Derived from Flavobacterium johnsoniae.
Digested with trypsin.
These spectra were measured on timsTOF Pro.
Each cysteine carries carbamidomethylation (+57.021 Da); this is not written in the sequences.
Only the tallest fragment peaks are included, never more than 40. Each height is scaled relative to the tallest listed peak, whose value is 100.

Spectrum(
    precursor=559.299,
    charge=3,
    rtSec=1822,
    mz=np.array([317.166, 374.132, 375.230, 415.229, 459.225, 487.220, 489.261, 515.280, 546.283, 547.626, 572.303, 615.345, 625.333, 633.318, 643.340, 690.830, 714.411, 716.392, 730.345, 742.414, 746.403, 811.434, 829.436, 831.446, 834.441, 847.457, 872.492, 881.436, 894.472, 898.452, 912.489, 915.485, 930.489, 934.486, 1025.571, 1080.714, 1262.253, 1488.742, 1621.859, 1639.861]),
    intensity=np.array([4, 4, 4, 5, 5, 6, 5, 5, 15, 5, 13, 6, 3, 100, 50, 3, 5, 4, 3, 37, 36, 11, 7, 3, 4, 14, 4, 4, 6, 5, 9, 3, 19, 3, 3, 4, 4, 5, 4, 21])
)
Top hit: KGDLTGAVSTISGNDLK
How sure: 99%
Lower-ranked matches: none found
PTMs: none
Chemical formula: C70H122N20O27
Monoisotopic mass: 1674.8788 Da
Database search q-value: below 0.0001
Protein match: TonB-linked outer membrane protein, SusC/RagA family (SAMN05444388_103166, A0A1M5KPX7)
Protein positions: 125-141
Peak annotations: 317.166 y6(2+), 374.132 int. SGND, 375.230 y3, 415.229 b9(2+), 459.225 y9-NH3(2+), 489.261 y4, 515.280 b5, 546.283 y5, 572.303 b6, 615.345 a7, 625.333 b7-H2O, 633.318 y6, 643.340 b7, 714.411 a8, 742.414 b8, 746.403 y7, 811.434 b9-H2O, 829.436 b9, 847.457 y8, 912.489 b10-H2O, 930.489 b10, 934.486 y9, 1025.571 b11-H2O